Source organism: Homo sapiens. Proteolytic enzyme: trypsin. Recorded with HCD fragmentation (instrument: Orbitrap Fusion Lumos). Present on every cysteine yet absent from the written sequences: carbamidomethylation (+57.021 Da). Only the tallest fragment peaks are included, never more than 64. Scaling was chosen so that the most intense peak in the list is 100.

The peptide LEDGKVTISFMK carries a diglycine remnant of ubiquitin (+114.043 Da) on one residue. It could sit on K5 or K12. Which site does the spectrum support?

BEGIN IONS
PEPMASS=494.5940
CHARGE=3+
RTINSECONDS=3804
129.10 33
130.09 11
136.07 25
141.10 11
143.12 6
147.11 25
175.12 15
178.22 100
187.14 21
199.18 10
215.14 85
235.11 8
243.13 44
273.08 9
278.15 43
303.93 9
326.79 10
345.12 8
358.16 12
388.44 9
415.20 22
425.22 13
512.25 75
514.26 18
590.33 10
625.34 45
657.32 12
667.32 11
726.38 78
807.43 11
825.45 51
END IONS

The modification sits at K5, so the peptide is LEDGK(gg)VTISFMK. y4 at 512.25, y6 at 726.38 and y7 at 825.45 can be matched with the modification on K5, but not with it on K12.

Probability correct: 0.99
Fragment assignments:
| m/z | ion |
|---|---|
| 215.14 | a2 |
| 726.38 | y6 |
| 512.25 | y4 |
| 825.45 | y7 |
| 625.34 | y5 |
| 243.13 | b2 |
| 278.15 | y2 |
| 129.10 | y1-H2O |
| 147.11 | y1 |
| 415.20 | internal DGK(gg) |
| 514.26 | internal DGK(gg)V |
| 425.22 | y3 |
| 358.16 | b3 |
| 657.32 | b5 |
| 130.09 | y1-NH3 |
| 235.11 | internal SF |